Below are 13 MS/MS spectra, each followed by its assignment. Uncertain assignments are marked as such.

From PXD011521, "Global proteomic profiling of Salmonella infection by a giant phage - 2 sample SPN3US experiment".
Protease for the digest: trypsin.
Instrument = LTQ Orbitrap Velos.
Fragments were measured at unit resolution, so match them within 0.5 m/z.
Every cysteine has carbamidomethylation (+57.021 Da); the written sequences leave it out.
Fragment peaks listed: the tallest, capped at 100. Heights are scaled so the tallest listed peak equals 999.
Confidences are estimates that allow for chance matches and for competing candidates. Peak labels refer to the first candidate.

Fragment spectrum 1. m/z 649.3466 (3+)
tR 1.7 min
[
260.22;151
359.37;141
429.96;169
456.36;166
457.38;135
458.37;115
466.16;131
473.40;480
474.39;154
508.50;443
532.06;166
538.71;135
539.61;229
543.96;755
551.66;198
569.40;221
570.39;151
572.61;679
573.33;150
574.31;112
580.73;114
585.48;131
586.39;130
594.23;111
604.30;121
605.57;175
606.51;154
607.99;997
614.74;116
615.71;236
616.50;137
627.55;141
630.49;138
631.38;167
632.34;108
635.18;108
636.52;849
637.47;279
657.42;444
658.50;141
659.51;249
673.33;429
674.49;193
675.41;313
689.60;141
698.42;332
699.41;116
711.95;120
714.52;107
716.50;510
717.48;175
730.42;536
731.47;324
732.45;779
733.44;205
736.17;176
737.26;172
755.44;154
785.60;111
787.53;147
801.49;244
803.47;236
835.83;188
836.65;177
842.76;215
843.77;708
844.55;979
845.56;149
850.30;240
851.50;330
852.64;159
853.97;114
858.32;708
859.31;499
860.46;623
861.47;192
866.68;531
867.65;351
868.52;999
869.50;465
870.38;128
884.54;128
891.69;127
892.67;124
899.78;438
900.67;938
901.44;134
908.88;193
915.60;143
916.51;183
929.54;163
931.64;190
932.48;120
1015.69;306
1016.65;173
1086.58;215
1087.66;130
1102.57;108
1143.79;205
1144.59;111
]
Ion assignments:
260.22 → y2
359.37 → y3
473.40 → y4
675.41 → y5
732.45 → y6
803.47 → y7
860.46 → y8
689.60 → y13++
569.40 → b5
698.42 → b6
755.44 → b7
868.52 → b8
1015.69 → b9
508.50 → b9++
1086.58 → b10
543.96 → b10++
572.61 → b11++
607.99 → b12++
636.52 → b13++
900.67 → b17++
657.42 → y5-H2O
851.50 → b8-NH3
456.36 → b4 or y4-NH3
474.39 → y4 M+1
658.50 → y5-H2O M+1
699.41 → b6 M+1
733.44 → y6 M+1
852.64 → b8-NH3 M+1
861.47 → y8 M+1
869.50 → b8 M+1
1016.65 → b9 M+1
1087.66 → b10 M+1
Proposed sequence: IVNELEGIFAGAGW(ox)NVIK (favoured, 75%)

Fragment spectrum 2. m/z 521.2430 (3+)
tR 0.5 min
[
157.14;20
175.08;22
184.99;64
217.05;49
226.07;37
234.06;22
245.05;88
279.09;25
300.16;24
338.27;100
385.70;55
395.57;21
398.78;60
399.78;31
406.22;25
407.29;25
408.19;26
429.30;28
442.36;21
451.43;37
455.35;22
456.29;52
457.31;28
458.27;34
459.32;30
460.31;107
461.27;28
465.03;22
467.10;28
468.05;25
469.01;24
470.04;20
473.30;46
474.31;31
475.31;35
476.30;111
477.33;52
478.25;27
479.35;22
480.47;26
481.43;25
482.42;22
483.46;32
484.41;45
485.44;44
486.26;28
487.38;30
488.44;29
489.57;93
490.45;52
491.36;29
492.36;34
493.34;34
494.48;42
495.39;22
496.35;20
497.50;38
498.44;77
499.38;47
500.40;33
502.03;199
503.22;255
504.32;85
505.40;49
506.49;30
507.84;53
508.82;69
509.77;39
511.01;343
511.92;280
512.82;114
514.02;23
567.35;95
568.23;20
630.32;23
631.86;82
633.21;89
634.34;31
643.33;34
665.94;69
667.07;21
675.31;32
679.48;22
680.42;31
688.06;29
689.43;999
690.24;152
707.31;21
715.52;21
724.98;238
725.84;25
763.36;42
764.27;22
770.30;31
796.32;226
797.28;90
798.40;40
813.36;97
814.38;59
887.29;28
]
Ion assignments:
476.30 → y4
675.31 → y6
338.27 → y6++
460.31 → y8++
567.35 → y10++
631.86 → y11++
689.43 → y12++
724.98 → y13++
300.16 → b3
429.30 → b4
643.33 → b6
887.29 → b8
157.14 → a2
Proposed sequence: LADEVDEN(deam)AKEAEK (secure, 98%)
Chemical formula: C64H104N16O29 | Calculated monoisotopic mass: 1560.7155 Da | Intensity explained: 29% | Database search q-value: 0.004 | Residues whose order the peaks leave open: V5-D6, E7-N8, A9-K10, E11-K14

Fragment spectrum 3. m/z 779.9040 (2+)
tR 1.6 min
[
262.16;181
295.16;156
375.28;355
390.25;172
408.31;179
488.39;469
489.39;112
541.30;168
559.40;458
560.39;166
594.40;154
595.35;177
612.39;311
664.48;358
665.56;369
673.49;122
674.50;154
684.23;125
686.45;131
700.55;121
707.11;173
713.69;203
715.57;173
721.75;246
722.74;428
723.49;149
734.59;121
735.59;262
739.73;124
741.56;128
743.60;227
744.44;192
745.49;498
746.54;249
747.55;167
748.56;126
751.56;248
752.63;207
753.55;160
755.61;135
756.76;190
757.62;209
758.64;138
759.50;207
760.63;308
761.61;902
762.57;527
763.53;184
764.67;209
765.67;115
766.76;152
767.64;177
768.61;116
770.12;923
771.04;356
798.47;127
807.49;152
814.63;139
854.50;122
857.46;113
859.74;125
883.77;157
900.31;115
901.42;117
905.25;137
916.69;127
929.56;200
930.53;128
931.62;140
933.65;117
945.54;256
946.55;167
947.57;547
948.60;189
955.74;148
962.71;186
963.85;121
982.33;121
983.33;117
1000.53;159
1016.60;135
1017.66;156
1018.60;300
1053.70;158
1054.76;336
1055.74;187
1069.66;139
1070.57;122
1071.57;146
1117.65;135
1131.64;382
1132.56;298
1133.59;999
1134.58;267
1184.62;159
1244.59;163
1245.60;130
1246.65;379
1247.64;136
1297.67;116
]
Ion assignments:
262.16 → y2
375.28 → y3
488.39 → y4
559.40 → y5
761.61 → y6
947.57 → y7
1018.60 → y8
1133.59 → y9
1246.65 → y10
674.50 → y11++
541.30 → b5
612.39 → b6
798.47 → b7
1000.53 → b8
1071.57 → b9
1184.62 → b10
1297.67 → b11
929.56 → y7-H2O
295.16 → b3-H2O
408.31 → b4-H2O
595.35 → b6-NH3
489.39 → y4 M+1
560.39 → y5 M+1
762.57 → y6 M+1
948.60 → y7 M+1
1134.58 → y9 M+1
1247.64 → y10 M+1
Proposed sequence: NPTIDAWW(ox)ALLSR (favoured, 65%) / NPTIDAW(ox)WALLSR (outside chance, 10%)
Localization is not certain.

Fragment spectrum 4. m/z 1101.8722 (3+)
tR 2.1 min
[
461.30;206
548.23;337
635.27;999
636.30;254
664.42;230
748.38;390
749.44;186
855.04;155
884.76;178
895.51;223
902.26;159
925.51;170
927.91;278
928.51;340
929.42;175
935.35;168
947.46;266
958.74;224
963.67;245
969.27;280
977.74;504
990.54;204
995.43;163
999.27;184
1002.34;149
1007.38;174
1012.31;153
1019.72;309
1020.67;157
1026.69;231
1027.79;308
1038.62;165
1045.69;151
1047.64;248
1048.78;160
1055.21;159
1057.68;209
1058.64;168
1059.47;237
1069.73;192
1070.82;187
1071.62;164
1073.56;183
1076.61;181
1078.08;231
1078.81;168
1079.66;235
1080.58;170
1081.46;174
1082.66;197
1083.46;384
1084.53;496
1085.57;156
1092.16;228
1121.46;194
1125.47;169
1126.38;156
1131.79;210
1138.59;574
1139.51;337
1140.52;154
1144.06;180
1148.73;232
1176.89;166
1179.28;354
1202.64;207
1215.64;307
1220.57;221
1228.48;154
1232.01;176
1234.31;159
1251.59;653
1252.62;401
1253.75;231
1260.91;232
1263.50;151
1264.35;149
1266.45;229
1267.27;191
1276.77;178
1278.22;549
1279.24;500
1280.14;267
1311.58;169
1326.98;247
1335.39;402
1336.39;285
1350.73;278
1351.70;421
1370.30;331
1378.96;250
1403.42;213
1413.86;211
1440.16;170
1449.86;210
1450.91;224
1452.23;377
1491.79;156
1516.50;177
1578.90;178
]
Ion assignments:
461.30 → y4
548.23 → y5
635.27 → y6
895.51 → y8
1138.59 → y10
1251.59 → y11
1350.73 → y12
1449.86 → y13
1019.72 → y19++
1179.28 → y22++
947.46 → b8
927.91 → b17++
977.74 → b18++
1083.46 → b20++
1335.39 → b24++
1378.96 → b25++
1450.91 → b27++
855.04 → b16-H2O++
748.38 → y7 or b6
636.30 → y6 M+1
1139.51 → y10 M+1
1252.62 → y11 M+1
Proposed sequence: TLTIW(kyn)EAQFGDFANGAQVVIDQFISSGEQK (outside chance, 35%)

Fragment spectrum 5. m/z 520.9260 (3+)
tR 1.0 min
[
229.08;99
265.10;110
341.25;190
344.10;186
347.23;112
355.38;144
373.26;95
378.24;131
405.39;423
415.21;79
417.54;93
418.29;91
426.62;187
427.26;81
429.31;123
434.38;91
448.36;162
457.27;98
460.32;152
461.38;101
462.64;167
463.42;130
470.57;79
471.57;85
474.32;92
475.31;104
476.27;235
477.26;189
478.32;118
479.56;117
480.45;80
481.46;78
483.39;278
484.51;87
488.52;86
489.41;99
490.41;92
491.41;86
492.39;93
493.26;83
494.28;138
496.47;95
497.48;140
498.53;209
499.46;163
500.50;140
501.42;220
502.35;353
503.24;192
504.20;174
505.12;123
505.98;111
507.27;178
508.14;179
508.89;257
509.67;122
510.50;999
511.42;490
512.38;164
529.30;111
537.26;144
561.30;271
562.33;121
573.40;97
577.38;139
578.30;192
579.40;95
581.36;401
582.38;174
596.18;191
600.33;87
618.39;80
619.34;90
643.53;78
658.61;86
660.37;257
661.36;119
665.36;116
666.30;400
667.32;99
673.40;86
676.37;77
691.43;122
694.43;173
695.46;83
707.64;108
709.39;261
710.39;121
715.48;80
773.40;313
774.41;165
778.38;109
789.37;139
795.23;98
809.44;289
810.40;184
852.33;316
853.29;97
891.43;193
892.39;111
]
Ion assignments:
537.26 → y4
666.30 → y5
852.33 → y7
483.39 → y8++
715.48 → y12++
709.39 → b6
355.38 → b6++
448.36 → b8++
643.53 → b11++
581.36 → y10-H2O++
578.30 → b5-H2O
579.40 → b5-H2O M+1
667.32 → y5 M+1
710.39 → b6 M+1
853.29 → y7 M+1
Proposed sequence: MIHTLLGEENFQ(deam)K (favoured, 65%) / MIHTLLGEEN(deam)FQK (outside chance, 30%)
Localization is not certain.

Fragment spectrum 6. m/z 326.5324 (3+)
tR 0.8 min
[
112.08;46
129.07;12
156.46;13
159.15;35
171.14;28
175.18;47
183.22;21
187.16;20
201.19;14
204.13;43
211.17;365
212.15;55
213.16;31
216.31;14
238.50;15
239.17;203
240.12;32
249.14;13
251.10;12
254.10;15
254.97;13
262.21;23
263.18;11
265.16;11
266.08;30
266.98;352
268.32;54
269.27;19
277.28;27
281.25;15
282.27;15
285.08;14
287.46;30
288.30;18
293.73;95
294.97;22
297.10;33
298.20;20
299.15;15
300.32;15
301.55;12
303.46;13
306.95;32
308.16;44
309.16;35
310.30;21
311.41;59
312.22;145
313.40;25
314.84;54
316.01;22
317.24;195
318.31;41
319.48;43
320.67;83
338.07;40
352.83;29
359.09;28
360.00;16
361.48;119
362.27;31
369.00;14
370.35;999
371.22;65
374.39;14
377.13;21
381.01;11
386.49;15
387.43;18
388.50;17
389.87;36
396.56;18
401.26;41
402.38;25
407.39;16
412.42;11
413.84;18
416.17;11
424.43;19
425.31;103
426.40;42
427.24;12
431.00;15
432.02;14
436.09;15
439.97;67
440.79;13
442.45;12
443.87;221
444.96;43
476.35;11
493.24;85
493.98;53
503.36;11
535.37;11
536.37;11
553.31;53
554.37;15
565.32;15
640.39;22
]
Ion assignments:
175.18 → y1
312.22 → y2
640.39 → y5
370.35 → y6++
239.17 → b2
361.48 → y6-H2O++
211.17 → a2
425.31 → y3 or b4
Proposed sequence: (+26)-VIVSQLHR (favoured, 80%)

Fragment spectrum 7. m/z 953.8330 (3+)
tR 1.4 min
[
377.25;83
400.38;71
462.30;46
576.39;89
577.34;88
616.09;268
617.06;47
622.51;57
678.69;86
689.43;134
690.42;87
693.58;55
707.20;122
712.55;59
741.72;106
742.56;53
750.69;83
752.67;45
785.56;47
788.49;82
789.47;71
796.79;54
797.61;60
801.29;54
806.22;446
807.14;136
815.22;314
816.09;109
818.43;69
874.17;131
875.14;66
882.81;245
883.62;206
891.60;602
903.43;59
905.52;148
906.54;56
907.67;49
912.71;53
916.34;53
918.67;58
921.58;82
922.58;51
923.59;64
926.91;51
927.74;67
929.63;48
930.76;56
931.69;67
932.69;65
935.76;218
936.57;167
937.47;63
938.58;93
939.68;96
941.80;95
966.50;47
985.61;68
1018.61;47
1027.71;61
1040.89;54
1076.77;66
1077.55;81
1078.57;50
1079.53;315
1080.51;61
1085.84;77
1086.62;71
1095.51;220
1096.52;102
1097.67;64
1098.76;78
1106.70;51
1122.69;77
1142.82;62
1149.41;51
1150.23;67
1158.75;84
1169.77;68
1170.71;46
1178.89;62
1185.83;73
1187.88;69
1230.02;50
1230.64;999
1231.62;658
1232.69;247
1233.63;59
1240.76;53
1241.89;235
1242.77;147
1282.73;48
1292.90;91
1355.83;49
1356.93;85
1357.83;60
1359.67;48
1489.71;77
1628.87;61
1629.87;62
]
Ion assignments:
377.25 → y3
689.43 → y6
818.43 → y7
905.52 → y8
1018.61 → y9
1230.64 → y11
616.09 → y11++
1359.67 → y12
985.61 → b9
1098.76 → b10
1169.77 → b11
1240.76 → b12
1355.83 → b13
678.69 → b13++
707.20 → b14++
750.69 → b15++
1628.87 → b16
815.22 → b16++
1085.84 → b21++
1241.89 → b24++
1356.93 → b26++
741.72 → b15-H2O++
806.22 → b16-H2O++
906.54 → y8 M+1
1170.71 → b11 M+1
1231.62 → y11 M+1
1629.87 → b16 M+1
Proposed sequence: YGLTIKPVILAADGSEPDLSEQALTEK selected as M+1 (probable, 85%)
Chemical formula: C127H208N30O44 | Calculated monoisotopic mass: 2857.4961 Da | Intensity explained: 41% | Residues whose order the peaks leave open: Y1-I9, P17-D18, Q22-L24, T25-E26

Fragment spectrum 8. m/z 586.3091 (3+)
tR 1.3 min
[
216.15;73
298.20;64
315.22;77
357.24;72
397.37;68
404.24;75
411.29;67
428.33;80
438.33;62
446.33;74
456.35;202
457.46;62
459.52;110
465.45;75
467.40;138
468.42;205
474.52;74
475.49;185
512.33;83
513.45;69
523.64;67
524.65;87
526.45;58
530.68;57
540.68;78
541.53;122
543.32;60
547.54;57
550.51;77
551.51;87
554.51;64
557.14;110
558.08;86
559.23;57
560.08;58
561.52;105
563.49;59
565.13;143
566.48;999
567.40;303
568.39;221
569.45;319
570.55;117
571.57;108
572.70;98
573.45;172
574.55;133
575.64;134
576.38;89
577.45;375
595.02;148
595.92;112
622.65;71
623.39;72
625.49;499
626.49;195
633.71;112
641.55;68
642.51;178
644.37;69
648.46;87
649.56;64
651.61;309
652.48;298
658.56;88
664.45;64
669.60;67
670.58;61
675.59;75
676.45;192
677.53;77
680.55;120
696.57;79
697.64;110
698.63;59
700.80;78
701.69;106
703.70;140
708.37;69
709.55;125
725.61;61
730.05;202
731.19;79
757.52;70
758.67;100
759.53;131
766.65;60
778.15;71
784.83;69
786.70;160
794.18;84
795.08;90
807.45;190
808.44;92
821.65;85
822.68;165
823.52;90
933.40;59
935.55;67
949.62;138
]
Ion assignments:
446.33 → y4
561.52 → y5
676.45 → y6
807.45 → y7
935.55 → y8
468.42 → y8++
566.48 → y10++
680.55 → y12++
730.05 → y13++
786.70 → y14++
298.20 → b3
397.37 → b4
512.33 → b5
625.49 → b6
821.65 → b8
949.62 → b9
475.49 → b9++
428.33 → y4-H2O
543.32 → y5-H2O
626.49 → b6 M+1
677.53 → y6 M+1
808.44 → y7 M+1
Proposed sequence: ALIVDIPVQMDDGTIR selected as M+1 (probable, 85%) / ALIVDIPVQ(deam)MDDGTIR (outside chance, 5%)
Either deamidation, or the instrument picked a heavier isotope.
Chemical formula: C76H130N20O25S | Calculated monoisotopic mass: 1754.9237 Da | Intensity explained: 32% | Residues whose order the peaks leave open: A1-L2, P7-V8, G13-R16

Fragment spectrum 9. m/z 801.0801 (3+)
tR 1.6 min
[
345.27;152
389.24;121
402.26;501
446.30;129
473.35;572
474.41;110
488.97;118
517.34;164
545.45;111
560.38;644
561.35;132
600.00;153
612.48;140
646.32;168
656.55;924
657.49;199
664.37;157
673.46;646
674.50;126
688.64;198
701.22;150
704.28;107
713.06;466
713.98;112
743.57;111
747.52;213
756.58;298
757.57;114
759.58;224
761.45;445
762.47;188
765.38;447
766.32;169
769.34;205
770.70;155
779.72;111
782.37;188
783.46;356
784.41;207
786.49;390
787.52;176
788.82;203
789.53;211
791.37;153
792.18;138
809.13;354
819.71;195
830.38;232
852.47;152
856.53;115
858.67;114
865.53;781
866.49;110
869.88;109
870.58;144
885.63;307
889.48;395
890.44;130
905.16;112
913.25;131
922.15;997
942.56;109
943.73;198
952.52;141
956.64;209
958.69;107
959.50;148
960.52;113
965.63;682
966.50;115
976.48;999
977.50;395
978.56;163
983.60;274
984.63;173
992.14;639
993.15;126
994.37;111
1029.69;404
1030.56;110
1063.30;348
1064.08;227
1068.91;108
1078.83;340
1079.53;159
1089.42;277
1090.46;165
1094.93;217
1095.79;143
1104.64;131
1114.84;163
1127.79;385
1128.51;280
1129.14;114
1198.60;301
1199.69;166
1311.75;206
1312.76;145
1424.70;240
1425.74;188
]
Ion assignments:
389.24 → y3
517.34 → y4
646.32 → y5
761.45 → y6
889.48 → y7
976.48 → y8
488.97 → y8++
1089.42 → y9
830.38 → y14++
1094.93 → y19++
612.48 → b6
870.58 → b8
983.60 → b9
1198.60 → b11
600.00 → b11++
1311.75 → b12
656.55 → b12++
1424.70 → b13
713.06 → b13++
756.58 → b14++
942.56 → b17++
1063.30 → b19++
1127.79 → b20++
852.47 → b8-H2O
965.63 → b9-H2O
762.47 → y6 M+1
890.44 → y7 M+1
966.50 → b9-H2O M+1
977.50 → y8 M+1
984.63 → b9 M+1
1090.46 → y9 M+1
1199.69 → b11 M+1
1312.76 → b12 M+1
1425.74 → b13 M+1
Proposed sequence: LVSLAQEEISQLLSQDEQLEK selected as M+1 (favoured, 65%) / LVSLAQEEISQLLSQ(deam)DEQLEK (outside chance, 15%) / LVSLAQEEISQ(deam)LLSQDEQLEK (outside chance, 5%)

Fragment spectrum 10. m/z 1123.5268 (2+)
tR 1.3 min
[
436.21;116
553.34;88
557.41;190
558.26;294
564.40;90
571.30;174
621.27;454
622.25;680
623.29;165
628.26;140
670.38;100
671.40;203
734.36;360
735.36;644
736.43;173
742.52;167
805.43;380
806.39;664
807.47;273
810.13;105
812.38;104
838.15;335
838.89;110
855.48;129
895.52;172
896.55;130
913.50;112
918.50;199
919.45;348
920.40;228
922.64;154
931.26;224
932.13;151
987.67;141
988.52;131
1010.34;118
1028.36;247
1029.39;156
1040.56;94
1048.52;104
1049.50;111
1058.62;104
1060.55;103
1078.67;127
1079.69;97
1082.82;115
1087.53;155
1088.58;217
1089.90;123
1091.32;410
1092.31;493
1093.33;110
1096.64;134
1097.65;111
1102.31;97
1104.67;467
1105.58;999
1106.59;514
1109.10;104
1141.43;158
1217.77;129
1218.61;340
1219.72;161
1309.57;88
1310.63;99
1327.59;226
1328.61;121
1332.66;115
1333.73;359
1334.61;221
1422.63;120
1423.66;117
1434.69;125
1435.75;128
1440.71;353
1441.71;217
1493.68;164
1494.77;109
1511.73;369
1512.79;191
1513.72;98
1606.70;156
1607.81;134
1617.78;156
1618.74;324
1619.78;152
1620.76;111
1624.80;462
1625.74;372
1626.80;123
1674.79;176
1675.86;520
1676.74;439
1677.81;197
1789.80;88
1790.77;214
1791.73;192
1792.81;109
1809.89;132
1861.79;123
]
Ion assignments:
436.21 → y3
622.25 → y5
735.36 → y6
806.39 → y7
919.45 → y8
1048.52 → y9
1105.58 → y10
1218.61 → y11
1333.73 → y12
1434.69 → y13
1618.74 → y15
810.13 → y15++
1675.86 → y16
1790.77 → y17
1861.79 → y18
571.30 → b6
628.26 → b7
812.38 → b9
913.50 → b10
1141.43 → b12
1327.59 → b14
1440.71 → b15
1511.73 → b16
1624.80 → b17
1087.53 → y10-H2O
553.34 → b6-H2O
895.52 → b10-H2O
1309.57 → b14-H2O
1422.63 → b15-H2O
1493.68 → b16-H2O
623.29 → y5 M+1
736.43 → y6 M+1
807.47 → y7 M+1
920.40 → y8 M+1
1106.59 → y10 M+1
1219.72 → y11 M+1
1328.61 → b14 M+1
1334.61 → y12 M+1
1423.66 → b15-H2O M+1
1435.75 → y13 M+1
1441.71 → b15 M+1
1494.77 → b16-H2O M+1
1512.79 → b16 M+1
1619.78 → y15 M+1
1625.74 → b17 M+1
1676.74 → y16 M+1
1791.73 → y17 M+1
Proposed sequence: GDVLADGPSTDLGELALGQ(deam)NM(ox)R (uncertain, 50%) / GDVLADGPSTDLGELALGQN(deam)M(ox)R (uncertain, 45%)
Localization is not certain.

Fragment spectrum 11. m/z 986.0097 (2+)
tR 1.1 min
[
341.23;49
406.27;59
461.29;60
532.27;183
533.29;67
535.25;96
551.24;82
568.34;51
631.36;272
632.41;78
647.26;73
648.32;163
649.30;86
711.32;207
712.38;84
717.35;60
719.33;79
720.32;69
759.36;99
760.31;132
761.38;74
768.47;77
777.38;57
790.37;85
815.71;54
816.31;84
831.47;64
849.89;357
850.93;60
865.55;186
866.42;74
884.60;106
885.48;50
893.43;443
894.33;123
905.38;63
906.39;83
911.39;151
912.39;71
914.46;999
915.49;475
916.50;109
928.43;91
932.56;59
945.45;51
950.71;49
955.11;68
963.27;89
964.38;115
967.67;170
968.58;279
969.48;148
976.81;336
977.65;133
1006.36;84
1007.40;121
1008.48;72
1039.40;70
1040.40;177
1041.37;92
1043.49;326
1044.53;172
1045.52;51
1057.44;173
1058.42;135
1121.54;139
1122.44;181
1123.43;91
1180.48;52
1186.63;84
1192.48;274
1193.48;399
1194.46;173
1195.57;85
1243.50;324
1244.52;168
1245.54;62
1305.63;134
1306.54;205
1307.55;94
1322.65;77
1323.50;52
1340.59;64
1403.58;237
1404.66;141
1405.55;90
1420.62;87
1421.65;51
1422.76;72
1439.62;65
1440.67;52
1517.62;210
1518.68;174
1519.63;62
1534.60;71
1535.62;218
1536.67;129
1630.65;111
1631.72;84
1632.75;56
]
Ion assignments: nothing assigned
Proposed sequence: unknown

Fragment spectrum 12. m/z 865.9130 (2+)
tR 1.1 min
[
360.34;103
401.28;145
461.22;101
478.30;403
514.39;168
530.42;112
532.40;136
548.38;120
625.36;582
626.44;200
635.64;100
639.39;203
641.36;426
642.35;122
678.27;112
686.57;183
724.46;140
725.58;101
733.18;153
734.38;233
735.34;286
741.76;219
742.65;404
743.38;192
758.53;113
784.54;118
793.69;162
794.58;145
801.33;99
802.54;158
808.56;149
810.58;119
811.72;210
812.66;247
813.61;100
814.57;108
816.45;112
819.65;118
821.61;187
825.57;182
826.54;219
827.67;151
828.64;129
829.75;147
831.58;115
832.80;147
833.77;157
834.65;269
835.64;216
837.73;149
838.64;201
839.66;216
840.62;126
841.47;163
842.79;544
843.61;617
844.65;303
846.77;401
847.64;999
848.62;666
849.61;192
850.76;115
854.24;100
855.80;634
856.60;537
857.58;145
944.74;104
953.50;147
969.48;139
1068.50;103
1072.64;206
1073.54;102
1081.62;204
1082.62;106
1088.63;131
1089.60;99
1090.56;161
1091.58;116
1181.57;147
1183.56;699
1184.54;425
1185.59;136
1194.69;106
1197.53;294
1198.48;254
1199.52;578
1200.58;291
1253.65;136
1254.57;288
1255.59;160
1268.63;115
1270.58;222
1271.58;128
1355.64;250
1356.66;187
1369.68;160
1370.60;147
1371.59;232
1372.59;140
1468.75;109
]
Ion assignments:
478.30 → y4
641.36 → y5
841.47 → y7
1199.52 → y10
1270.58 → y11
1371.59 → y12
686.57 → y12++
360.34 → b3
461.22 → b4
532.40 → b5
1090.56 → b10
1253.65 → b11
514.39 → b5-H2O
1072.64 → b10-H2O
642.35 → y5 M+1
1091.58 → b10 M+1
1200.58 → y10 M+1
1271.58 → y11 M+1
1372.59 → y12 M+1
Proposed sequence: FVITANDQ(deam)TVYSESR (uncertain, 60%) / FVITAN(deam)DQTVYSESR (outside chance, 25%)
Localization is not certain.

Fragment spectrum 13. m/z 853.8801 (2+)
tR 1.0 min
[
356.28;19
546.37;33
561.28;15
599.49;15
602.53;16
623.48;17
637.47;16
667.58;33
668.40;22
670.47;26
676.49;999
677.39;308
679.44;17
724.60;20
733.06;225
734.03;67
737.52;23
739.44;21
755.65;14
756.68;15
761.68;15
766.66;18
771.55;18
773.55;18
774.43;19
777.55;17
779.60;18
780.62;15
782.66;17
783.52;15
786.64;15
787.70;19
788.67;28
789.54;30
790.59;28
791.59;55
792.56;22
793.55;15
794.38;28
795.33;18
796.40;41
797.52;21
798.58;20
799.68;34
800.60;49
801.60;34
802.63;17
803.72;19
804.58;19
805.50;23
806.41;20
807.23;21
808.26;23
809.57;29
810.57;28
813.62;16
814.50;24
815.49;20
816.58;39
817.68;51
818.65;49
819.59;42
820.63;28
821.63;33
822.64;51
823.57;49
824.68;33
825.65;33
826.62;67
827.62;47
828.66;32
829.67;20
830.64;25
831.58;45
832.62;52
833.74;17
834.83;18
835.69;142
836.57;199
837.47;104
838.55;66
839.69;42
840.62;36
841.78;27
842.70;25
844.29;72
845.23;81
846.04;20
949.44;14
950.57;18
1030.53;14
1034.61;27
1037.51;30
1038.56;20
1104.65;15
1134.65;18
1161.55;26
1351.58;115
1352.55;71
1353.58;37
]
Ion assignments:
546.37 → y5
1037.51 → y9
1351.58 → y12
676.49 → y12++
733.06 → y13++
670.47 → b6
1161.55 → b10
739.44 → b7-H2O
845.23 → parent-H2O++
1038.56 → y9 M+1
1352.55 → y12 M+1
Proposed sequence: IEIPGCSLCMGNQ(deam)AR (uncertain, 50%) / IEIPGCSLCMGN(deam)QAR (uncertain, 45%)
Localization is not certain.